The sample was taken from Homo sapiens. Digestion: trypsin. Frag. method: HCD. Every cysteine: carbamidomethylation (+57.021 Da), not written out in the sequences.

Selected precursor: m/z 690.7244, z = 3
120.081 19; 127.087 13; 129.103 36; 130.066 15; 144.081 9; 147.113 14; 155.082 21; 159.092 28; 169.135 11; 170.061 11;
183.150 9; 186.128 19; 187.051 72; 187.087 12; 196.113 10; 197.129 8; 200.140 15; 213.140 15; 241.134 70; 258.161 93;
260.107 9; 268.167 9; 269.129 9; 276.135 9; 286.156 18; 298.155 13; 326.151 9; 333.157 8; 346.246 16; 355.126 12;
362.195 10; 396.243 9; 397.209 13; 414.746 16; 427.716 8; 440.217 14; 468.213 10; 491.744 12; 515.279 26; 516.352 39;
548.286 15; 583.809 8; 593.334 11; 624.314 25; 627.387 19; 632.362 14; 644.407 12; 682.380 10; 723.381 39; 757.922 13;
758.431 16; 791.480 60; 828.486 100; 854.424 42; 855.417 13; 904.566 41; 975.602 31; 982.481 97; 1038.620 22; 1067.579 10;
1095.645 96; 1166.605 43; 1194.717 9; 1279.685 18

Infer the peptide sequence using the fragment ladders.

The precursor sits at m/z 690.7244 with charge 3+, so the neutral mass is 2069.151 Da.

The y series goes from the C-terminus, and its starting value is water plus a proton (19.018):
y1 147.113: +128.095 = K
y3 346.246: +199.133 = perhaps A + K (order unknown)
y5 516.352: +170.106 = perhaps A + V, or G + L/I (order unknown)
y6 644.407: +128.055 = Q
y7 791.480: +147.073 = F
y8 904.566: +113.086 = L/I
y9 975.602: +71.036 = A
Step from the last y ion to MH+: 1094.56 = residues not identified by this step

Here is the b series, read from the N-terminus and starting from a proton (1.007):
b? 355.126: +354.119 = residues not identified by this step
b? 468.213: +113.087 = L/I
b? 624.314: +156.101 = R
b? 723.381: +99.067 = V
b? 854.424: +131.043 = M
b? 982.481: +128.057 = Q
b? 1166.605: +184.124 = perhaps A + L/I (order unknown)
b? 1279.685: +113.080 = L/I

Across the two ladders, b 982.481 to the complement of y 975.602: 113.08 = L/I

Together the steps give <gap 354.119>LRVMQLALFQ<gap 170.106><gap 199.133>K, with each open stretch written as its mass. Mass does not tell L from I, so L stands for either.

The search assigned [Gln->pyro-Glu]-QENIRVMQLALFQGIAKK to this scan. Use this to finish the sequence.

The gap of 354.119 is [Gln->pyro-Glu]-QEN, calculated 354.118.
The gap of 170.106 is GI, calculated 170.106.
The gap of 199.133 is AK, calculated 199.132.
Peptide mass: 2069.146 Da (calculated).

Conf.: 0.99
Marked peaks:
- 147.11: y1
- 346.25: y3
- 516.35: y5
- 644.41: y6
- 791.48: y7
- 396.24: y7++
- 904.57: y8
- 975.60: y9
- 355.13: b3
- 468.21: b4
- 624.31: b5
- 723.38: b6
- 362.20: b6++
- 854.42: b7
- 427.72: b7++
- 982.48: b8
- 491.74: b8++
- 548.29: b9++
- 1166.61: b10
- 583.81: b10++
- 1279.69: b11
- 129.10: y1-H2O
- 627.39: y6-NH3
- 440.22: a4
- 333.16: FQG internal
- 515.28: RVMQ internal
- 120.08: immonium F
Likely interfering peptide: WVGPLPVEATLAK, 2+, precursor 690.90. Ions: b2 286.16, y6 632.36, y8 828.49, y10 1038.62, y11 1095.65, y12 1194.72